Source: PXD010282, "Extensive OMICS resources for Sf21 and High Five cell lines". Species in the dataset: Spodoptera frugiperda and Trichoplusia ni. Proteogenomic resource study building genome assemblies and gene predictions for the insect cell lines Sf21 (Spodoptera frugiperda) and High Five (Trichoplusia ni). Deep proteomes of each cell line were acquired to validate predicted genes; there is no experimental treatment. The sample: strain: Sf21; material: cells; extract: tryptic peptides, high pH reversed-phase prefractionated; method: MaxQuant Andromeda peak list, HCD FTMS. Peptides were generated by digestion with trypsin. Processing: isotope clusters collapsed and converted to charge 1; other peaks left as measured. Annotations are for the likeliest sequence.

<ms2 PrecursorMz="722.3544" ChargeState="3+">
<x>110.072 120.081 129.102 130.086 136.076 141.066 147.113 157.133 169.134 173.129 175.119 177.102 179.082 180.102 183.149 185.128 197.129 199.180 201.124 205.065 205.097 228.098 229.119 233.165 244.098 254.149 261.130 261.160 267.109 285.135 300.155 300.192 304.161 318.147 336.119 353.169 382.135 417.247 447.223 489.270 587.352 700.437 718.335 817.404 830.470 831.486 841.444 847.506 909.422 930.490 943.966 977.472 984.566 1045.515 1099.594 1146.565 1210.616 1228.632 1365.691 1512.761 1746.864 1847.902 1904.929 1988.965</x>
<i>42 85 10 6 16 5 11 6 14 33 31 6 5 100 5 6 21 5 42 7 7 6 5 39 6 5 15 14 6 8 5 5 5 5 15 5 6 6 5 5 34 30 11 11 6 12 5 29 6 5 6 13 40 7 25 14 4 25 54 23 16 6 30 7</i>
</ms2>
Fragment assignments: 175.12 (y1+); 304.16 (y2+); 417.25 (y3+); 587.35 (y5+); 700.44 (y6+); 847.51 (y7+); 984.57 (y8+); 1099.59 (y9+); 1228.63 (y10+); 1365.69 (y11+); 1512.76 (y12+); 1746.86 (y14+); 1847.90 (y15+); 1904.93 (y16+); 261.13 (b2+); 318.15 (b3+); 830.47 (y7-NH3+); 1210.62 (y10-H2O+); 943.97 (y16-H2O++); 197.13 (b2-CH4SO+); 254.15 (b3-CH4SO+); 205.07 (internal M[Oxidation]G); 233.17 (internal FL-CO); 261.16 (internal FL); 267.11 (internal HE); 285.14 (internal FH); 382.14 (internal HED); 110.07 (imm(H)); 120.08 (imm(F))
ID: LM[Oxidation]GTSFFHEDHFLGLLER
Match confidence: secure
Competing matches: nothing close
Mods: oxidation on M2
Elemental formula: C99H145N25O28S
Theoretical neutral mass: 2164.0412 Da
Error: +0.1 ppm
Matched intensity: 60%
Bonds covered: 14 of 17
Stretches of unproven order: L1-M2, S5-F6, G14-L15